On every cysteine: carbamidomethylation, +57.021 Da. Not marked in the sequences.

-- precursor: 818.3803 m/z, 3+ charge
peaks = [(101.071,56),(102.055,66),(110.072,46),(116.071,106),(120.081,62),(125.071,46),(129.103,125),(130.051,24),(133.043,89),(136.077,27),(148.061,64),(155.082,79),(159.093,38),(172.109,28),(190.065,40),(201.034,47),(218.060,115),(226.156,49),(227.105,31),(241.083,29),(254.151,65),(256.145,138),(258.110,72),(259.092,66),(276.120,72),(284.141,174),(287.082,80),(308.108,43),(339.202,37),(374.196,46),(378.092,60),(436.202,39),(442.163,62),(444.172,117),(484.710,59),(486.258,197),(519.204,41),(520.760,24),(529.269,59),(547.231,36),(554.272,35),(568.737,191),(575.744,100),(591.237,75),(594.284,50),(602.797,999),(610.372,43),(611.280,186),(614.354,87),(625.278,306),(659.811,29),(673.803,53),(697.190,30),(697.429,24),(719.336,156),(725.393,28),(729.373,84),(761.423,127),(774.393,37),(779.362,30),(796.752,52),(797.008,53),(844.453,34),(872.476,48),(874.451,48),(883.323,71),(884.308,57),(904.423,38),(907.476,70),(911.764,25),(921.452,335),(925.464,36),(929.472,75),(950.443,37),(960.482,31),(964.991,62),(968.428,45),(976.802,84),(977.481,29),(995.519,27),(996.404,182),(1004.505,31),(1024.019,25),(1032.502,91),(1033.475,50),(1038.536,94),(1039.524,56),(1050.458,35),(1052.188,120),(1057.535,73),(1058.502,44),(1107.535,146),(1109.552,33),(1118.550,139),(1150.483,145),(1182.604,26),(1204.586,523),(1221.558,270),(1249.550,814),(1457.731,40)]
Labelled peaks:
ion	m/z
y1 +E	148.06
y2 +Q	276.12
y4 +PL	486.26
y5 +K	614.35
y6 +F	761.42
y7 +C	921.45
y8 +W	1107.54
y8++	554.27
y9 +P	1204.59
y9++	602.80
y12 +PGV	1457.73
y12++	729.37
y15++ +SRI	907.48
y16++ +D	964.99
y17++ +F	1038.54
y18++ +C	1118.55
b2 +GC	218.06
b3 +C	378.09
b7	883.32
b7++	442.16
b8 +I	996.40
b9++ +P	547.23
b10 +G	1150.48
b10++	575.74
b11 +V	1249.55
b11++	625.28
b12++ +P	673.80
y1-H2O	130.05
y2-H2O	258.11
y2-NH3	259.09
y7-NH3	904.42
y9-NH3++	594.28
a2	190.07
a11	1221.56
PG internal	155.08
KP internal	226.16
PGV internal	254.15
PW-CO internal	256.15
PW internal	284.14
CF internal	308.11
PLQ internal	339.20
CFK internal	436.20
PWC internal	444.17
PWCF internal	591.24
PWCFK internal	719.34
immonium Q	101.07
immonium E	102.06
immonium F	120.08
immonium C(cam)	133.04
immonium W	159.09
Proposed peptide: GCCFDSRIPGVPWCFKPLQE
Probability correct: 99%
Also possible: nothing close
Modified residues: only the fixed ones; Molecular formula: C109H161N29O30S3; Error: +2.6 ppm; Explained intensity: 72%; Bonds covered: 16 of 19; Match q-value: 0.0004; Protein: Trefoil factor 3 (TFF3, Q07654); Residues: 56-75; Stretches of unproven order: G1-C2, S6-R7, P17-L18

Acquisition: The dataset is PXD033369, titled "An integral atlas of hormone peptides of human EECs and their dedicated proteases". Sample origin: Homo sapiens. The sample: genotype: wild type. The peptides went into the measurement without being digested by a protease. Spectra were acquired on Orbitrap Exploris 480.